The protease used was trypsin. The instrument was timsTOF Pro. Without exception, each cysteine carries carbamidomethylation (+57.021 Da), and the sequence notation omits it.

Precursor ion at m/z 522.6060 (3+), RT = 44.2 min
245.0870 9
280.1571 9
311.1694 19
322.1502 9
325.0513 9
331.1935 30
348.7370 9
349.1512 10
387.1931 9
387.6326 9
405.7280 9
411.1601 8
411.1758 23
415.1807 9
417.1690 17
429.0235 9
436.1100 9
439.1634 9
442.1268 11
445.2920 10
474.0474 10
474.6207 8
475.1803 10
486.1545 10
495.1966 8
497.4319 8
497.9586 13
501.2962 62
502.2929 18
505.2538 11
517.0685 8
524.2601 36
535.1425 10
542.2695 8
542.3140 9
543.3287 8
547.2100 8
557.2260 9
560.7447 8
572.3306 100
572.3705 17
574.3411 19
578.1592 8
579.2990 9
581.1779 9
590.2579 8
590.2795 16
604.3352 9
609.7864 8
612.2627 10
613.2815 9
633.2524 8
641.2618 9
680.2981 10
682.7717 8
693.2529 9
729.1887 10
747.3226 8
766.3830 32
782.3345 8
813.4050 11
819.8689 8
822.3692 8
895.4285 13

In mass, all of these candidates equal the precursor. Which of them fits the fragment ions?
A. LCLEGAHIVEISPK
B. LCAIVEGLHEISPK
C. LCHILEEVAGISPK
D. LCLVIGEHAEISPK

Answer: C
Looking at matched b and y ions, we get 1 for A, 1 for B, 7 for C and 1 for D.

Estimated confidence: highly likely, 90%
Fragment annotation:
* 331.19 = y3+ +SPK
* 501.30 = y5+ +GI
* 572.33 = y6+ +A
* 411.18 = b3+ +LCH
* 524.26 = b4+ +I
* 766.38 = b6+ +LE
* 895.43 = b7+ +E